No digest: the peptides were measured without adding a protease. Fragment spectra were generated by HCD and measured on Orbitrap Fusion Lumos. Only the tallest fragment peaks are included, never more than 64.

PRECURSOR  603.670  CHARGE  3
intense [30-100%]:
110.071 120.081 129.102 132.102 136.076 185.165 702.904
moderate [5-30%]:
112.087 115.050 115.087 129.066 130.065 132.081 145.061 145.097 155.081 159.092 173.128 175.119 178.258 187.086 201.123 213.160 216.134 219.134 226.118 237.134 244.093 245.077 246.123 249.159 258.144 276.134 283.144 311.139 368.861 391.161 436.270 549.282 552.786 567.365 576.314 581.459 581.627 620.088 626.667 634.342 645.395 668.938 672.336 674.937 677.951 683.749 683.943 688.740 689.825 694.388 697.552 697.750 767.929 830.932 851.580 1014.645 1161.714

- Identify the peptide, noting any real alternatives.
  - IVQKRIIYFQDEGSL	99%

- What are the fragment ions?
  112.087	immonium R-NH3
120.081	immonium F
132.102	y1
136.076	immonium Y
145.061	internal GS
185.165	a2
201.123	y2-H2O
213.160	b2
219.134	y2
244.093	internal QD
245.077	internal DE
258.144	y3-H2O
276.134	internal FQ
283.144	internal YF-CO
311.139	internal YF
391.161	internal FQD
645.395	b10^2
694.388	b11-NH3^2
702.904	b11^2
830.932	b14-NH3^2
851.580	b7
1014.645	b8
1161.714	b9

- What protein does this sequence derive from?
  Spondin-1 (SPON1, Q9HCB6), residues 163 to 177.

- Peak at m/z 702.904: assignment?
  mz=702.904; ion=b11^2; description=the first 11 residues (IVQKRIIYFQD), charge 2+

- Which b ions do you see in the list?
  b2, b7, b8, b9, b10 and b11.